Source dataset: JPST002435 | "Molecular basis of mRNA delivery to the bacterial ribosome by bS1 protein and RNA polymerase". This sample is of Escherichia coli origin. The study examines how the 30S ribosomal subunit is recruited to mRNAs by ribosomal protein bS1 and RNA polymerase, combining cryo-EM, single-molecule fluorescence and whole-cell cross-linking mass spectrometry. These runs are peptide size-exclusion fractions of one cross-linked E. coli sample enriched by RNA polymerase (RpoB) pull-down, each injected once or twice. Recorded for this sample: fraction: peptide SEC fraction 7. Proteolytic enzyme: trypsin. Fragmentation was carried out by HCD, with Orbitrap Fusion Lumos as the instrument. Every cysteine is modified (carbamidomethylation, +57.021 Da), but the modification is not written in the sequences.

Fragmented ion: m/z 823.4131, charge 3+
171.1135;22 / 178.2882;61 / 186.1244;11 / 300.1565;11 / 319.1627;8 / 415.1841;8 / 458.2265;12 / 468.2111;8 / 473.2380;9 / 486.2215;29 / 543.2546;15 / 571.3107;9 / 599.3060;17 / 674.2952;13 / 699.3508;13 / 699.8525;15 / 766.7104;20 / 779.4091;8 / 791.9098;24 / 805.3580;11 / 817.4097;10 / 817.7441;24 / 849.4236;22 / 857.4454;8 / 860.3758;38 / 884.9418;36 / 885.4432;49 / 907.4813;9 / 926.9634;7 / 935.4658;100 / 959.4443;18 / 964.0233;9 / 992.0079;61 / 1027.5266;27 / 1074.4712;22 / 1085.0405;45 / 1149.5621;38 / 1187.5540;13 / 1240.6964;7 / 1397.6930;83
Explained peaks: 319.1627 (y3 +GDK), 543.2546 (y5 +SH), 674.2952 (y6 +M), 860.3758 (y7 +W), 959.4443 (y8 +V), 1074.4712 (y9 +D), 1187.5540 (y10 +L), 1397.6930 (y12 +PL), 699.3508 (y12++), 791.9098 (y14++ +GK), 849.4236 (y15++ +D), 884.9418 (y16++ +A), 935.4658 (y17++ +T), 992.0079 (y18++ +L), 1027.5266 (y19++ +A), 1085.0405 (y20++ +D), 1149.5621 (y21++ +E), 766.7104 (y21+++), 171.1135 (b2 +GI), 300.1565 (b3 +E), 415.1841 (b4 +D), 486.2215 (b5 +A), 599.3060 (b6 +L), 468.2111 (b5-H2O), 458.2265 (a5), 571.3107 (a6), 817.4097 (prec-H2O+++), 817.7441 (prec-NH3+++), 186.1244 (internal GK), 699.8525 (y12++ iso1), 885.4432 (y16++ iso1)
ID: GIEDALTADGKPLLDVWMSHGDK [0.99]
Modifications: none | Precursor mass error: +4.9 ppm | Share of listed intensity explained: 86% | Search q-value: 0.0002